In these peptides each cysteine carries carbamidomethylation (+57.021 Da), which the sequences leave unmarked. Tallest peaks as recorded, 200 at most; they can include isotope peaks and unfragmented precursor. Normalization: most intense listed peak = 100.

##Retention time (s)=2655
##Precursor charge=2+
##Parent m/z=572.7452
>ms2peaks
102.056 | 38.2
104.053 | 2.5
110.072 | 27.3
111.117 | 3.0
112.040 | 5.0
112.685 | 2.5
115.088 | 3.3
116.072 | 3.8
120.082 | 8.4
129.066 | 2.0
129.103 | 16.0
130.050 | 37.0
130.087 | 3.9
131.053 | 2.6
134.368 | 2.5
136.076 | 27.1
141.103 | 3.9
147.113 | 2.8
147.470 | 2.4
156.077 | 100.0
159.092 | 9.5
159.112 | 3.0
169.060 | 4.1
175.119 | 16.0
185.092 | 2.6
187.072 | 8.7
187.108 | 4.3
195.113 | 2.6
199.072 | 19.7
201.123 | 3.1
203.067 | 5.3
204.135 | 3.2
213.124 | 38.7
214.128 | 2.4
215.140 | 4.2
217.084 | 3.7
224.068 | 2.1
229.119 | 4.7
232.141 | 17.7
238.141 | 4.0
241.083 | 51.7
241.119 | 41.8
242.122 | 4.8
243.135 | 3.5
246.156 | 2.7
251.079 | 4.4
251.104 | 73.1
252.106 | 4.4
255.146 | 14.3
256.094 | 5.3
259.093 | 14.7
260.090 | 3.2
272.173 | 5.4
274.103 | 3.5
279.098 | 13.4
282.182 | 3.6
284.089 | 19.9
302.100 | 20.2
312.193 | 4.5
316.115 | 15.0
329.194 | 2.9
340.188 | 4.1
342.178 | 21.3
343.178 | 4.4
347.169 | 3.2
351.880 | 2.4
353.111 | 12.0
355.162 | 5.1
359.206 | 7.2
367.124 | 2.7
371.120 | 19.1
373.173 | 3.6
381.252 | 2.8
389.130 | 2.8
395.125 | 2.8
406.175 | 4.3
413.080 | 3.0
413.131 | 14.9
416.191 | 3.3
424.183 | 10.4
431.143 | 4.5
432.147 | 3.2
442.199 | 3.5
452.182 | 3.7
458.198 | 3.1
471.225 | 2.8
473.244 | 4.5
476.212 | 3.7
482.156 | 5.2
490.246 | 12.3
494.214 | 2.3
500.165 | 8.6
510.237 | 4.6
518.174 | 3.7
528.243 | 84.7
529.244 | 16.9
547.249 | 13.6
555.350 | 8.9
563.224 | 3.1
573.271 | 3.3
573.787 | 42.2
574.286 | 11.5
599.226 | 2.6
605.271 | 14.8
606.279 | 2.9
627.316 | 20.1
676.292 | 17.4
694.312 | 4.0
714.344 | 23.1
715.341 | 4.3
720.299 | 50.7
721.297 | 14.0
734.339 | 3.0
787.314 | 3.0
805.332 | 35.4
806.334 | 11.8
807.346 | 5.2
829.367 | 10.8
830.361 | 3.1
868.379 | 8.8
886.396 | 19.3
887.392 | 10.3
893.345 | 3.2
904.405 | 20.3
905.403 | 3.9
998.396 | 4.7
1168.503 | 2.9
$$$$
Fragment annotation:
a1 102.056
Imm-H 110.072
b1 130.050
b1 isotope 131.053
y1 156.077
internal SV-CO 159.112
internal EG-H2O 169.060
internal EG 187.072
internal SV 187.108
internal ES-H2O 199.072
internal DS 203.067
internal ES 217.084
b2-H2O 241.083
y2 255.146
internal GES-H2O 256.094
b2 259.093
internal GDS 260.090
internal GES 274.103
internal EGD-H2O 284.089
internal EGD 302.100
b3 316.115
y3 342.178
y3 isotope 343.178
internal SVGE 373.173
internal EGDS 389.130
b4-H2O 413.131
b4 431.143
y4 471.225
b5-H2O 500.165
y5-H2O 510.237
b5 518.174
y5 528.243
y5 isotope 529.244
y6 627.316
y7 714.344
y7 isotope 715.341
y8 829.367
y9-H2O 868.379
y9 886.396
y9 isotope 887.392
Best hit: [+42.0106]-SEGDSVGESVH (confidence 0.99)
Formula: C45H69N13O22; Error: +6.8 ppm; Intensity explained: 46%; Backbone bonds with an ion: 10 of 10; Neutral mass: 1143.476 Da; Residues whose order the peaks leave open: none

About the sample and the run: Derived from Homo sapiens. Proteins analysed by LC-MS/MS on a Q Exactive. Conditions of this sample: method: Q Exactive, LC-MS/MS. Ion dissociation was performed by HCD.